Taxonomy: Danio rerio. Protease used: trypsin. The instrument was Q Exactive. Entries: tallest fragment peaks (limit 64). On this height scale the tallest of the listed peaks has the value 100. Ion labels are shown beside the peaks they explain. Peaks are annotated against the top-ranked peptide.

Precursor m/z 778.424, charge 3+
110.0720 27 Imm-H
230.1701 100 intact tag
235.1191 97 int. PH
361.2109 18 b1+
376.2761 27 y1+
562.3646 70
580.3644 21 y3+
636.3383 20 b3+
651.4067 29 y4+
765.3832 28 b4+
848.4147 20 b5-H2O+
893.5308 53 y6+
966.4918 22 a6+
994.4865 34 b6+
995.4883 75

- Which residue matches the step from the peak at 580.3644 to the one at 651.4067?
  The spacing of 71.0423 matches alanine (A), whose residue mass is 71.0371.

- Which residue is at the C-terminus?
  Lysine [K].

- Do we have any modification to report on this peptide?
  Yes. To be listed: a TMT 6/10/11-plex tag on the N-terminus and a TMT 6/10/11-plex tag on K16.

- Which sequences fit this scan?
  [TMT6plex]-MFQETQVPHLLEAGFK[TMT6plex] (99%)

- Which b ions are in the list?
  b1, b3, b4 and b6.

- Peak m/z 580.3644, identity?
  The ion at m/z 580.3644 is y3+, corresponding to the last 3 residues (GFK), charge 1+.